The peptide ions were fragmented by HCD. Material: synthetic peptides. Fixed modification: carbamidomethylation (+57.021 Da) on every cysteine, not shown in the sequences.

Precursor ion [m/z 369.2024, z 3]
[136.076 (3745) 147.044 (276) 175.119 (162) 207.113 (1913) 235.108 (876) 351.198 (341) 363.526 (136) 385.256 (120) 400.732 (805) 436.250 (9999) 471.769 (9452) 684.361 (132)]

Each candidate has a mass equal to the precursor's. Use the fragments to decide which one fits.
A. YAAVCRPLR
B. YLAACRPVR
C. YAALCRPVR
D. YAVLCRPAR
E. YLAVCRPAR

A
Looking at matched b and y ions, we get 7 for A, 2 for B, 5 for C, 4 for D and 2 for E.

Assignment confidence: 99%
Matched peaks:
136.076	Imm-Y
175.119	y1
207.113	a2
235.108	b2
351.198	y5²⁺
363.526	parent-NH3³⁺
385.256	y3
400.732	y6²⁺
436.250	y7²⁺
471.769	y8²⁺
684.361	y5-NH3